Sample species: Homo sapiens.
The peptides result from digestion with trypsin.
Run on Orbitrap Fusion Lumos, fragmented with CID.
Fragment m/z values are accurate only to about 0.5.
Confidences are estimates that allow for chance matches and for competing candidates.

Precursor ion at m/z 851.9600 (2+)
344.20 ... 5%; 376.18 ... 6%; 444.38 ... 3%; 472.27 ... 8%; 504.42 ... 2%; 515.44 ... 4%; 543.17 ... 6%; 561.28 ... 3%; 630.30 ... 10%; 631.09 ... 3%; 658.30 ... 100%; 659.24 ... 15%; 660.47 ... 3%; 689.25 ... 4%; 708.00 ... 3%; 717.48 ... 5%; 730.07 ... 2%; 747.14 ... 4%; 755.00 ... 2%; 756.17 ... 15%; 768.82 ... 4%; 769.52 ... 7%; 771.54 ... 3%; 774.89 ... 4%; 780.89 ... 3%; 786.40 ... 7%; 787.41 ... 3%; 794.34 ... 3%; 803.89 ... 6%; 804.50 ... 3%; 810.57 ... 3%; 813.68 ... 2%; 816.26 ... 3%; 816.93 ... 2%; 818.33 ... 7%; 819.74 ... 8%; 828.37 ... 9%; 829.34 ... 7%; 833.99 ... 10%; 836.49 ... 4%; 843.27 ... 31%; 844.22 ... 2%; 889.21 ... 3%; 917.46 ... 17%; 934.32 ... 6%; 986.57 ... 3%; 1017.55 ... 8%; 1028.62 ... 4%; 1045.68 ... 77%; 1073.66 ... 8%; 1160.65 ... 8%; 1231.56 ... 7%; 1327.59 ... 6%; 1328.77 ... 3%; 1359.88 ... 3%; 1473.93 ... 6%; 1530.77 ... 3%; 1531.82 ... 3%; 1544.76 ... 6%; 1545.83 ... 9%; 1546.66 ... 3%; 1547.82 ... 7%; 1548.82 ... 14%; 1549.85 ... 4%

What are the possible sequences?
- (tmt)-NQASSEAQPGQK(tmt) (secure, 99%)

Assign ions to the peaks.
344.20 b1; 376.18 y1; 444.38 a2; 472.27 b2; 504.42 y2; 561.28 y3; 630.30 b4; 658.30 y4; 659.24 y4+i; 689.25 a5; 717.48 b5; 769.52 y5-17; 786.40 y5; 787.41 y5+i; 818.33 a6; 828.37 b6-18; 843.27 p-18^2; 917.46 b7; 986.57 y7; 1045.68 b8; 1073.66 y8; 1160.65 y9; 1231.56 y10; 1327.59 b11; 1328.77 b11+i

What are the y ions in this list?
y1, y2, y3, y4, y5, y7, y8, y9 and y10.